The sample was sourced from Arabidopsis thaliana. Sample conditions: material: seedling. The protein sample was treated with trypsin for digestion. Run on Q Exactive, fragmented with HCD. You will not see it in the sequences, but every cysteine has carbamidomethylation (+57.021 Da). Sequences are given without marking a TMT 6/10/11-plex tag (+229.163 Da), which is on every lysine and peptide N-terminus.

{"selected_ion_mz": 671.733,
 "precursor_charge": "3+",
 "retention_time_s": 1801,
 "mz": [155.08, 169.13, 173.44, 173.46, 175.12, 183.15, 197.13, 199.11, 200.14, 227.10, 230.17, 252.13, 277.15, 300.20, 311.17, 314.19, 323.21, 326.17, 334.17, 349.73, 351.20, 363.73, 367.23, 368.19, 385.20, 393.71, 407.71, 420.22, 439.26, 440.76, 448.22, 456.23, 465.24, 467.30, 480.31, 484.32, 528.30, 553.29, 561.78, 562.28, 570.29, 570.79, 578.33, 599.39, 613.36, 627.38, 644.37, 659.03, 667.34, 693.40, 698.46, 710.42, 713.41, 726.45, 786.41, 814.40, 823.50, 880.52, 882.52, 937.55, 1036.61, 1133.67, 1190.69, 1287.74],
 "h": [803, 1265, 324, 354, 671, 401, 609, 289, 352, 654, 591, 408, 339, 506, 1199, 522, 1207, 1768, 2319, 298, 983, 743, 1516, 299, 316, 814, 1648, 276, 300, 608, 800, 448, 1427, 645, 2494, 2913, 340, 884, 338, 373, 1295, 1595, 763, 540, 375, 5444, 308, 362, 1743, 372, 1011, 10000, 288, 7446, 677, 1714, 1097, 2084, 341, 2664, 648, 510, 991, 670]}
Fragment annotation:
* 175.12 = y1
* 484.32 = y4
* 613.36 = y5
* 710.42 = y6
* 937.55 = y8
* 1036.61 = y9
* 1133.67 = y10
* 1287.74 = y12
* 644.37 = y12²⁺
* 367.23 = b1
* 480.31 = b2
* 627.38 = b3
* 314.19 = b3²⁺
* 726.45 = b4
* 363.73 = b4²⁺
* 823.50 = b5
* 880.52 = b6
* 440.76 = b6²⁺
* 1190.69 = b9
* 467.30 = y4-NH3
* 693.40 = y6-NH3
* 599.39 = a3
* 698.46 = a4
* 155.08 = PG internal
* 169.13 = VP-CO internal
* 197.13 = VP internal
* 199.11 = PE-CO internal
* 227.10 = PE internal
* 252.13 = PGP internal
* 311.17 = PVN internal
* 326.17 = EPV internal
* 351.20 = VPGP internal
* 368.19 = GPVN internal
* 439.26 = EPVI internal
* 465.24 = PGPVN internal
* 578.33 = PGPVNI internal
* 230.17 = cleaved tag
Likeliest peptide: HLFVPGPVNIPEPVIR, probability 0.99
Chemical formula: C93[13C]4H154N23[15N]O22
Theoretical neutral mass: 2012.1774 Da
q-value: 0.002